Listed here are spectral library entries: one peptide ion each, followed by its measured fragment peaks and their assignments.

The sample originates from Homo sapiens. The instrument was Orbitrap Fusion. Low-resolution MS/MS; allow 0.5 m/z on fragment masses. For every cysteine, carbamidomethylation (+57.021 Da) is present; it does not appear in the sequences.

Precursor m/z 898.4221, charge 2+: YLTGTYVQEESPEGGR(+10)
BEGIN PEAKS
998.4 | 100 y9
1097.5 | 77 y10
249.1 | 70 a2
999.4 | 62 y9 iso1
870.4 | 57 y8
612.3 | 54 y6
1260.5 | 51 y11
525.3 | 48 y5
1098.5 | 46 y10 iso1
1261.5 | 45 y11 iso1
741.3 | 40 y7
1519.6 | 40 y14
277.1 | 39 b2
1520.6 | 37 y14 iso1
1418.6 | 36 y13
981.3 | 34 y9-NH3
1419.6 | 31 y13 iso1
242.1 | 30 y2
871.4 | 27 y8 iso1
299.1 | 25 y3
405.2 | 19
613.3 | 17 y6 iso1
1362.6 | 17
1521.6 | 17
742.4 | 16 y7 iso1
260.1 | 16
1262.5 | 15
1000.4 | 15
980.4 | 14 y9-H2O
1361.5 | 14 y12
1099.5 | 14
518.2 | 13 b5-H2O
378.2 | 13 b3
1420.5 | 13
526.2 | 12 y5 iso1
250.2 | 12
185.2 | 12 y1
982.3 | 12 y9-NH3 iso1
681.4 | 11 b6-H2O or y12++
395.2 | 11
866.6 | 10
304.2 | 10
423.2 | 10
389.2 | 10
490.3 | 9
504.2 | 9
377.2 | 9
507.2 | 9 y5-H2O
440.2 | 9
881.5 | 9
1120.6 | 9
215.1 | 8
494.3 | 8
360.2 | 8 b3-H2O
865.5 | 8
890.5 | 8
235.1 | 8
159.0 | 7
473.2 | 7
568.3 | 7
261.2 | 7
852.3 | 7 y8-H2O
522.3 | 7
1363.7 | 7
END PEAKS
Match confidence: 0.99

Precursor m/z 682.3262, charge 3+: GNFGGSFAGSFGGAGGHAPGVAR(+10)
BEGIN PEAKS
576.5 | 100 y20+++
509.4 | 60 y5
575.8 | 56
1053.6 | 35
1054.6 | 34
1016.5 | 32 y12
185.2 | 27 y1
654.5 | 23 y15++
172.1 | 23 b2
831.5 | 22 y9
1017.5 | 21 y12 iso1
1151.6 | 21
690.1 | 20 y16++
580.3 | 19 y6
997.6 | 18
812.4 | 17
996.5 | 17
1150.6 | 16
582.4 | 15 y13++
508.6 | 14
274.1 | 13
1163.6 | 13 y13
1307.6 | 13 y15
959.5 | 13 y11
581.4 | 12
1055.6 | 11
811.5 | 10
1308.6 | 10 y15 iso1
832.5 | 10 y9 iso1
626.0 | 10 y14++
226.2 | 9
510.4 | 9 y5 iso1
813.4 | 9
717.4 | 9 y7
359.2 | 9 y7++ or b4-NH3
331.2 | 9
340.2 | 8
339.4 | 8
774.5 | 8 y8
567.5 | 8
468.3 | 8
864.2 | 8 y20++
763.6 | 8 y17++
416.2 | 7
213.2 | 7
902.5 | 7 y10
212.2 | 7
480.3 | 7 y11++
256.2 | 7 y2
1164.6 | 7 y13 iso1
998.5 | 7
485.2 | 7
655.4 | 6
710.4 | 6 a8
269.1 | 6
799.3 | 6
960.5 | 6 y11 iso1
1378.7 | 6 y16
451.3 | 6
217.1 | 6 b5++
286.2 | 6
1250.6 | 6 y14
926.5 | 5
1152.7 | 5
END PEAKS
Match confidence: 0.99

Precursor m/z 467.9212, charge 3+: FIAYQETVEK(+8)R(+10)
BEGIN PEAKS
136.1 | 100 imm. Y
634.4 | 50
779.5 | 42 y6
233.2 | 41 a2
185.1 | 34 y1
173.1 | 27
321.3 | 27 y2
733.4 | 27
129.1 | 25
207.2 | 24
137.1 | 23
249.1 | 22
244.1 | 22
445.5 | 20
650.5 | 20 y5
175.1 | 20
201.1 | 19
202.1 | 18
907.5 | 18 y7
157.1 | 16
635.3 | 16
708.4 | 15
174.0 | 15
130.1 | 14
450.3 | 14 y3
533.3 | 14
734.4 | 13
542.3 | 13
155.1 | 13
607.3 | 12
159.1 | 11
780.4 | 11 y6 iso1
261.1 | 11 b2
549.3 | 11 y4
926.4 | 11
187.1 | 10
147.1 | 10
547.3 | 10
181.1 | 9
761.4 | 9
235.1 | 9
436.4 | 9
473.2 | 9
830.4 | 9
359.2 | 9
492.4 | 8
534.3 | 8
234.2 | 8
277.1 | 8
258.1 | 8
908.5 | 8 y7 iso1
454.4 | 8 y7++
167.1 | 8
227.1 | 8
419.2 | 8
260.1 | 8
716.3 | 8
265.1 | 8
348.2 | 8
890.4 | 8 y7-NH3
314.2 | 7 b3-H2O
266.1 | 7
354.8 | 7
446.2 | 7
END PEAKS
Match confidence: 0.99

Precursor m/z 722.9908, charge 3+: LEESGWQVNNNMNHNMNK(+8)
BEGIN PEAKS
215.2 | 100 a2
243.1 | 62 b2
159.1 | 56 imm. W
1238.5 | 39 y10
348.1 | 29
818.4 | 29
244.1 | 27
731.4 | 27
216.1 | 27
1337.5 | 26 y11
1239.5 | 25 y10 iso1
414.2 | 22
1221.4 | 22
442.2 | 21
651.3 | 21 y5
514.3 | 21 y4
269.2 | 21 y2
372.2 | 20 b3
903.4 | 20
292.2 | 20
181.1 | 19
725.3 | 19
931.5 | 19
201.1 | 19
252.1 | 17
1124.4 | 17 y9
459.1 | 17 b4
400.2 | 16 y3
1145.6 | 16
301.1 | 15
765.4 | 15 y6
611.3 | 14
229.1 | 14
1144.5 | 14
315.2 | 14
1044.5 | 13
497.2 | 13 y4-NH3
1320.5 | 13
715.9 | 13
839.4 | 13
1218.5 | 13
234.1 | 13
620.1 | 13 y10++
187.1 | 13
185.1 | 13
1107.4 | 13
714.4 | 13
331.1 | 12
1338.5 | 12 y11 iso1
217.1 | 12
200.1 | 12
460.2 | 12
242.2 | 12
774.4 | 12
1010.5 | 11 y8
634.4 | 11
1240.5 | 11
748.3 | 11
170.1 | 11
896.4 | 10 y7
197.2 | 10
1222.4 | 10
609.8 | 10
983.5 | 10
END PEAKS
Match confidence: 0.99

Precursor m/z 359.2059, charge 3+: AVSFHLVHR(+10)
BEGIN PEAKS
110.2 | 100 imm. H
143.1 | 81 a2
534.4 | 72 y4
185.1 | 55 y1
421.3 | 47 y3
207.1 | 42
336.3 | 36 y5++
120.1 | 34 imm. F
671.4 | 25 y5
304.2 | 23 y2-H2O
223.2 | 20
372.1 | 20
354.2 | 20
251.2 | 18
137.1 | 18
322.2 | 17 y2
535.4 | 16 y4 iso1
259.2 | 13
350.2 | 11
167.1 | 11 y1-H2O
268.2 | 10
285.2 | 10
155.1 | 10
144.1 | 10
124.1 | 10
171.1 | 10 b2
286.1 | 10
237.2 | 9
332.3 | 9
672.3 | 8 y5 iso1
422.2 | 8 y3 iso1
122.1 | 8
327.6 | 8
166.1 | 8
111.2 | 7
138.1 | 7
403.3 | 7 y3-H2O
516.4 | 7
162.1 | 6
184.2 | 6
212.2 | 5
159.1 | 5
257.1 | 5
187.1 | 5
355.1 | 5
426.4 | 5
208.1 | 5
373.1 | 5
247.1 | 5
485.3 | 4
136.1 | 4
156.0 | 4
324.2 | 4
453.3 | 4 y7++
188.1 | 4
219.2 | 4
224.2 | 4
420.4 | 4
170.1 | 4
205.1 | 4
141.1 | 4
533.4 | 4
178.2 | 4
514.4 | 4
END PEAKS
Match confidence: 0.99

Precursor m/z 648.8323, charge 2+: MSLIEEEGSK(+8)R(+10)
BEGIN PEAKS
852.4 | 100 y7
314.2 | 57 b3-H2O
965.5 | 55 y8
723.4 | 42 y6
185.2 | 36 y1
853.4 | 30 y7 iso1
465.3 | 28 y4
201.1 | 27 b2-H2O
966.5 | 24 y8 iso1
332.2 | 23 b3
219.1 | 23 b2
420.4 | 21
834.5 | 20 y7-H2O
594.3 | 18 y5
1078.6 | 18 y9
175.0 | 17
173.1 | 17
1165.6 | 16 y10
851.5 | 16
137.1 | 15
200.2 | 15
199.2 | 13
191.1 | 12 a2
540.1 | 12 y9++
419.4 | 12
315.1 | 11
129.1 | 11
417.4 | 10
583.5 | 10 y10++
724.3 | 10 y6 iso1
940.4 | 10
155.1 | 10
1085.5 | 10
483.3 | 9 y8++
631.3 | 9
1068.5 | 9
1166.6 | 9 y10 iso1
1079.6 | 9 y9 iso1
967.5 | 8
227.2 | 8
856.4 | 8
146.0 | 8
244.1 | 8
639.5 | 8
964.5 | 8
474.4 | 8 y8-H2O++
136.1 | 7
120.1 | 7
243.1 | 7
426.7 | 7 y7++
835.4 | 7
215.1 | 7
811.5 | 7
421.3 | 7
604.5 | 7
242.1 | 7
941.5 | 6
241.0 | 6
321.4 | 6 y2
947.6 | 6 y8-H2O
1038.5 | 6
240.0 | 6
442.3 | 6
303.2 | 6 y2-H2O
END PEAKS
Match confidence: 0.99